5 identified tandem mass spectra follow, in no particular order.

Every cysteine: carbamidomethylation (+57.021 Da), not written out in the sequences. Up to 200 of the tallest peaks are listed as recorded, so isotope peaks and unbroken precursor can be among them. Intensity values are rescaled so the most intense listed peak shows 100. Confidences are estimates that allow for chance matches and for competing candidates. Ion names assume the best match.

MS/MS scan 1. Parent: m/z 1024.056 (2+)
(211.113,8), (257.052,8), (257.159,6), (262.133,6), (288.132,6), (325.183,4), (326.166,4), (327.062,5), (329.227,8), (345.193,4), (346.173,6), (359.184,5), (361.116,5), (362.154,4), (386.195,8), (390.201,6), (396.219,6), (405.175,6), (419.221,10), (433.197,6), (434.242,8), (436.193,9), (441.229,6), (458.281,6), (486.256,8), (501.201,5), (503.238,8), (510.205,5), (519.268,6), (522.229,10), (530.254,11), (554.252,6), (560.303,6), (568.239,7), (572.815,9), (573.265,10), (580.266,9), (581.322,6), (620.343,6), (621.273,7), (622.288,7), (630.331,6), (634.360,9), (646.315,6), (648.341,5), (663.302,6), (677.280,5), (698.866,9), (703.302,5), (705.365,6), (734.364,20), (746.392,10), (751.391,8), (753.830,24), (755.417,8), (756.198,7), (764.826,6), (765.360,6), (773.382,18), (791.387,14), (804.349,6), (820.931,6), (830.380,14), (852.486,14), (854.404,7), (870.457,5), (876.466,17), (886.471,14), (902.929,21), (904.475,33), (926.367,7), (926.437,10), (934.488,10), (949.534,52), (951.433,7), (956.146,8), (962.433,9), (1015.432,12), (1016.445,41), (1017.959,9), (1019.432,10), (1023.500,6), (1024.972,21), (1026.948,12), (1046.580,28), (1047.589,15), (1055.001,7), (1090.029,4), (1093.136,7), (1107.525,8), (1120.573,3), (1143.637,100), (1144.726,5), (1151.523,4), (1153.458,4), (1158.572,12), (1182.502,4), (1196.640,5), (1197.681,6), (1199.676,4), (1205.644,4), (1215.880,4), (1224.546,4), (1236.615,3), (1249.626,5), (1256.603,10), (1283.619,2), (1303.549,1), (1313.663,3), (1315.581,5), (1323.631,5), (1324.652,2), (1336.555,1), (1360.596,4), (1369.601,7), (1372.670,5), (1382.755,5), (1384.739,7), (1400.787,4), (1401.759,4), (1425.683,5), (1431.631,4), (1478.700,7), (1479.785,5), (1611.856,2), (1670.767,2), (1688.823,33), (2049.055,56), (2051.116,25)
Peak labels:
* 755.417 = y7
* 852.486 = y8
* 949.534 = y9
* 1046.580 = y10
* 1143.637 = y11
* 1400.787 = y14
* 390.201 = b3
* 734.364 = b7
* 791.387 = b8
* 904.475 = b9
* 620.343 = y12-NH3++
* 1382.755 = y14-H2O
* 820.931 = y17-NH3++
* 530.254 = b5-H2O
* 773.382 = b8-H2O
* 886.471 = b9-H2O
* 1047.589 = y10 M+1
Putative peptide: ELFGTVSGIPPPPPPELTAK, 0.90
Modifications: none
Formula: C96H151N21O28
Bonds covered: 9 of 19
Measured neutral mass: 2046.097 Da

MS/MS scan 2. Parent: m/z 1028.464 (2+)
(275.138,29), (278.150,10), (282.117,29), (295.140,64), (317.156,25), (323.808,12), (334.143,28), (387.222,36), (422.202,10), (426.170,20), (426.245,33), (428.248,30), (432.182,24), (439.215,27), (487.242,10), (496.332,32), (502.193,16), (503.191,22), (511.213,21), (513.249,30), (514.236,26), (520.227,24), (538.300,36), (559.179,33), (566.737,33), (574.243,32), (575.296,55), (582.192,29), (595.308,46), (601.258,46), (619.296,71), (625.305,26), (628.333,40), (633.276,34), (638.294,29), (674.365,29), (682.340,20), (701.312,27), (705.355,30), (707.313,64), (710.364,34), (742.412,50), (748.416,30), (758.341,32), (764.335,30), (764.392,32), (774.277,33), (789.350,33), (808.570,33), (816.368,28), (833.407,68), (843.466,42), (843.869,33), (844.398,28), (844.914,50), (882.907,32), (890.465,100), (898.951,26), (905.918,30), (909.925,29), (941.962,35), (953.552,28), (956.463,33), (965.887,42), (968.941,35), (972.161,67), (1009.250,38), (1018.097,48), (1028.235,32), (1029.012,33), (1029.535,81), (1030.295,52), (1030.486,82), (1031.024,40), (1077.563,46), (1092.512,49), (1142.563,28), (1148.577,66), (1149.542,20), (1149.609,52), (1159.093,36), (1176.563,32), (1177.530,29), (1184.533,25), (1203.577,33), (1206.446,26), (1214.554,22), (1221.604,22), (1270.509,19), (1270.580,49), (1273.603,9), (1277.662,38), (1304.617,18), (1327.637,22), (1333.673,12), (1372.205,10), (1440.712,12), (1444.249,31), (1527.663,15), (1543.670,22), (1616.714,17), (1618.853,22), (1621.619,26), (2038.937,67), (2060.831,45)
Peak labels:
* 575.296 = y5
* 890.465 = y8
* 1270.580 = y11
* 1543.670 = y14
* 295.140 = b2
* 513.249 = b4
* 428.248 = y4-H2O
* 705.355 = y6-NH3
Putative peptide: FFFAGDTGYCPAFEEIGK, 0.90
Modifications: only the fixed ones
Formula: C97H130N20O28S
Bonds covered: 5 of 17
Measured neutral mass: 2054.913 Da

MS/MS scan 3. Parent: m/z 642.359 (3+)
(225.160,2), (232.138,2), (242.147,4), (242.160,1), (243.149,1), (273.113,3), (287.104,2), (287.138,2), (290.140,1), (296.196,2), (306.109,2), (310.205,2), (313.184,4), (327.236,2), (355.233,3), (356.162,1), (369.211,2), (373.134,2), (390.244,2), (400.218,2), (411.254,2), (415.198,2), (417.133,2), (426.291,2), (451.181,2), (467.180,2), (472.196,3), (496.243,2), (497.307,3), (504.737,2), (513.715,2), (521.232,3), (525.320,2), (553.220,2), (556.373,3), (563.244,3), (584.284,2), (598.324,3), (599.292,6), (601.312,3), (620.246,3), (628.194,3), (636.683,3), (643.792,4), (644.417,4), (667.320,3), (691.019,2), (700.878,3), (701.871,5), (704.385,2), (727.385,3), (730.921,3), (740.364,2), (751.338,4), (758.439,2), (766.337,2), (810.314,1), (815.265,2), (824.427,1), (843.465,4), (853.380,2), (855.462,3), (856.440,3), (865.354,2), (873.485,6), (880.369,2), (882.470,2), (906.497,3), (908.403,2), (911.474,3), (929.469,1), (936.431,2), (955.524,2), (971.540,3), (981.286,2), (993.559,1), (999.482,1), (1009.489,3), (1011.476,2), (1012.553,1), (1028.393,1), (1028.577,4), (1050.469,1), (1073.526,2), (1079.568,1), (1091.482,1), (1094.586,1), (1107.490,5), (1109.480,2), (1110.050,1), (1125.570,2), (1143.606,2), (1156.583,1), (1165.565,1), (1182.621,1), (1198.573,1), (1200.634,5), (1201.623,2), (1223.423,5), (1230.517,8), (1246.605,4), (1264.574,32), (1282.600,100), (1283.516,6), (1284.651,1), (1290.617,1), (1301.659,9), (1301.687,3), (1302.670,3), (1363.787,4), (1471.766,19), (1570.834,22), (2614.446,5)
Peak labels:
* 556.373 = y5
* 758.439 = y7
* 971.540 = y9
* 1028.577 = y10
* 1143.606 = y11
* 1200.634 = y12
* 1301.659 = y13
* 700.878 = y14++
* 1471.766 = y15
* 1570.834 = y16
* 906.497 = y19++
* 242.147 = b3
* 355.233 = b4
* 855.462 = y8-NH3
* 1125.570 = y11-H2O
* 1182.621 = y12-H2O
* 1284.651 = y13-NH3
* 727.385 = y15-H2O++
* 327.236 = a4
* 636.683 = parent-NH3+++
* 369.211 = int. SPAL
* 243.149 = b3 M+1
* 1302.670 = y13 M+1
Putative peptide: LGAIVAVTGDGVNDSPALKK, 0.99
Modifications: none
Formula: C84H145N23O28
Bonds covered: 12 of 19
Measured neutral mass: 1924.055 Da

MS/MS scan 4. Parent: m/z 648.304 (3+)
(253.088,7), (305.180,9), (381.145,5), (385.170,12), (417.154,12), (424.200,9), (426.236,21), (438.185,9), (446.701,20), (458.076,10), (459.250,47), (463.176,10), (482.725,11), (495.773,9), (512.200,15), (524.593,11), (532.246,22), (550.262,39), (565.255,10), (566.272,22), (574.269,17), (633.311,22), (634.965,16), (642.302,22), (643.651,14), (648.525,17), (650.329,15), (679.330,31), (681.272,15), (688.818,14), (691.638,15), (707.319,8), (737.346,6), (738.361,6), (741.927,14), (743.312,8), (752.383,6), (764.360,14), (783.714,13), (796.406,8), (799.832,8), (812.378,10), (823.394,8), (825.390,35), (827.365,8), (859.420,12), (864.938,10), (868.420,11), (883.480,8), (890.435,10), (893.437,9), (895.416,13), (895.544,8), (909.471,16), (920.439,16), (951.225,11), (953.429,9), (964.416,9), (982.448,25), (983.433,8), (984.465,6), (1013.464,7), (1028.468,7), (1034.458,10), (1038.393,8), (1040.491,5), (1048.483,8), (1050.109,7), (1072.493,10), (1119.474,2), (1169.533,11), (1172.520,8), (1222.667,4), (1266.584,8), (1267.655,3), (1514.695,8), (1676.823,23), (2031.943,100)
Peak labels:
* 305.180 = y3
* 737.346 = y7
* 895.416 = y9
* 982.448 = y10
* 550.262 = b5
* 1048.483 = b9
* 482.725 = y10-H2O++
* 532.246 = b5-H2O
* 642.302 = parent-H2O+++
* 426.236 = int. PSLQ
Putative peptide: HDPSLQPWSASYDPGSAK, 0.90
Modifications: none
Formula: C86H123N23O29
Bonds covered: 5 of 17
Measured neutral mass: 1941.890 Da

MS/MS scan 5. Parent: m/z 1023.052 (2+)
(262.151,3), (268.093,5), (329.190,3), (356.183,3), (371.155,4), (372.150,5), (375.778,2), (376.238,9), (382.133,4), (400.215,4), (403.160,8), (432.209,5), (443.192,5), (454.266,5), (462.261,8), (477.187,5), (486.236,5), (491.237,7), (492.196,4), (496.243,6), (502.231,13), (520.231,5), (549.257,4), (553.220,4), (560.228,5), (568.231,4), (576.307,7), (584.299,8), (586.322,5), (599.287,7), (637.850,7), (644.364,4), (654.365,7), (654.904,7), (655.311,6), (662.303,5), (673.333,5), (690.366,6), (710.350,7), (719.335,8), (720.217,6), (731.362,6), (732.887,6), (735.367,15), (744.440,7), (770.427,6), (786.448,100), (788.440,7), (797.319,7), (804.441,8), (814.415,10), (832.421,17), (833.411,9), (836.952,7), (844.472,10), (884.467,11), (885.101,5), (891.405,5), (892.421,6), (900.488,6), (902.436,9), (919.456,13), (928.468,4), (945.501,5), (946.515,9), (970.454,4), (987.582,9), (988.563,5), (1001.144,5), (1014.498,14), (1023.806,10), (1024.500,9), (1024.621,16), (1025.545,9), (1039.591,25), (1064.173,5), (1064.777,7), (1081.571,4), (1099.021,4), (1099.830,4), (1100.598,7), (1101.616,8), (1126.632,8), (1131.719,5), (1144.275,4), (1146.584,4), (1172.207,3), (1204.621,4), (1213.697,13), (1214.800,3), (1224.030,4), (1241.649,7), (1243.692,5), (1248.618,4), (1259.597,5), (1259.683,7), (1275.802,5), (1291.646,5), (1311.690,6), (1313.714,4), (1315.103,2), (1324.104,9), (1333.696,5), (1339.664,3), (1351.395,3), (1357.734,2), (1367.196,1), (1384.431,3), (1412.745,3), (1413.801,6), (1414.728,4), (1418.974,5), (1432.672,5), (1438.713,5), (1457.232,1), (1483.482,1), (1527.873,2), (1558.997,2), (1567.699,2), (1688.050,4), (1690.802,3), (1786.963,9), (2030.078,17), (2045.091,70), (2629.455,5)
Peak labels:
* 262.151 = y2
* 462.261 = y4
* 576.307 = y5
* 786.448 = y7
* 1100.598 = y10
* 1213.697 = y11
* 1413.801 = y13
* 1527.873 = y14
* 719.335 = b6
* 832.421 = b7
* 945.501 = b8
* 1146.584 = b10
* 1259.683 = b11
* 884.467 = y16-NH3++
* 814.415 = b7-H2O
* 928.468 = b8-NH3
* 1241.649 = b11-H2O
* 1339.664 = b12-NH3
* 2045.091 = parent
* 372.150 = int. QEN
Putative peptide: LFQENSLLNSLPLNSLSR, 0.90
Modifications: none
Formula: C90H149N25O29
Bonds covered: 10 of 17
Measured neutral mass: 2044.089 Da

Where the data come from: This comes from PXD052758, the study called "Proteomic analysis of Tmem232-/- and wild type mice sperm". organism=Mus musculus. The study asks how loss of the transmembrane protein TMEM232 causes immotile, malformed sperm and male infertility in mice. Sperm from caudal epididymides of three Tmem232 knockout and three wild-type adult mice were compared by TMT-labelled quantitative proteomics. For digestion, trypsin was used. Mass spectrometer: timsTOF Pro. Multiply charged fragments may be listed at their singly charged m/z, since the data were charge-deconvoluted.